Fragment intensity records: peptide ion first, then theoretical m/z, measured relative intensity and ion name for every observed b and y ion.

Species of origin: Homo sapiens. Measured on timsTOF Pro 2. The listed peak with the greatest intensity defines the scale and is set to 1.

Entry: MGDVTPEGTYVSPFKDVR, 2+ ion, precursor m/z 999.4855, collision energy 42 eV
274.187 | 0.479 [y2]
304.096 | 0.370 [b3]
504.212 | 0.137 [b5]
761.430 | 1.000 [y6]
848.462 | 0.137 [y7]
1268.663 | 0.288 [y11]
1595.806 | 0.151 [y14]

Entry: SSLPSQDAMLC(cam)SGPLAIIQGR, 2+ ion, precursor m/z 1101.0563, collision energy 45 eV
360.199 | 1.000 [y3]
385.208 | 0.381 [b4]
473.283 | 0.778 [y4]
586.367 | 0.428 [y5]
600.299 | 0.413 [b6]
786.363 | 0.778 [b8]
867.541 | 0.317 [y8]
924.562 | 0.508 [y9]
1011.595 | 0.317 [y10]
1030.487 | 0.159 [b10]
1171.625 | 0.587 [y11]
1284.709 | 0.317 [y12]
1415.750 | 0.365 [y13]
1615.745 | 0.159 [b16]

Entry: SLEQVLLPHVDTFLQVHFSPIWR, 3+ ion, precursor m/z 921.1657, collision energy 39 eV
458.225 | 0.738 [b4]
557.293 | 0.154 [b5]
571.335 | 0.539 [y4]
585.314 | 0.584 [y9²⁺]
670.377 | 1.000 [b6]
765.914 | 0.185 [y12²⁺]
783.461 | 0.877 [b7]
805.436 | 0.308 [y6]
823.428 | 0.400 [y13²⁺]
880.514 | 0.369 [b8]
941.492 | 0.415 [y15²⁺]
942.494 | 0.154 [y7]
990.018 | 0.954 [y16²⁺]
1041.563 | 0.369 [y8]
1046.560 | 0.185 [y17²⁺]
1103.102 | 0.754 [y18²⁺]
1152.636 | 0.385 [y19²⁺]
1201.149 | 0.154 [b21²⁺]
1216.666 | 0.369 [y20²⁺]
1294.189 | 0.523 [b22²⁺]

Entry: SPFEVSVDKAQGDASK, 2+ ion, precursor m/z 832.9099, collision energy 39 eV
305.182 | 0.867 [y3]
332.160 | 0.800 [b3]
461.203 | 0.867 [b4]
477.230 | 1.000 [y5]
560.271 | 0.850 [b5]
605.289 | 0.950 [y6]
647.304 | 1.000 [b6]
676.326 | 0.167 [y7]
746.372 | 0.800 [b7]
804.421 | 0.350 [y8]
861.399 | 0.700 [b8]
919.448 | 0.667 [y9]
989.494 | 0.433 [b9]
1018.516 | 0.617 [y10]
1105.548 | 0.600 [y11]
1188.589 | 0.400 [b11]
1204.617 | 0.867 [y12]
1245.611 | 0.767 [b12]
1333.659 | 0.183 [y13]
1480.728 | 0.350 [y14]
1518.707 | 0.167 [b15]

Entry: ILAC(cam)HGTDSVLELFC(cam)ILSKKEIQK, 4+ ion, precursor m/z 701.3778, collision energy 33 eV
275.171 | 1.000 [y2]
478.219 | 0.470 [b9²⁺]
517.298 | 0.130 [y4]
527.753 | 0.740 [b10²⁺]
595.302 | 0.520 [b5]
623.863 | 0.100 [y10²⁺]
645.393 | 0.450 [y5]
648.816 | 0.320 [b12²⁺]
652.324 | 0.500 [b6]
697.397 | 0.540 [y11²⁺]
705.358 | 0.700 [b13²⁺]
753.939 | 0.390 [y12²⁺]
818.461 | 0.210 [y13²⁺]
860.520 | 0.360 [y7]
868.398 | 0.420 [b8]
875.003 | 0.470 [y14²⁺]
955.430 | 0.100 [b9]
973.604 | 0.260 [y8]
1025.566 | 0.240 [y17²⁺]
1054.499 | 0.130 [b10]
1076.090 | 0.260 [y18²⁺]
1086.688 | 0.100 [y9]
1104.601 | 0.500 [y19²⁺]
1167.583 | 0.200 [b11]
1173.130 | 0.300 [y20²⁺]
1246.719 | 0.200 [y10]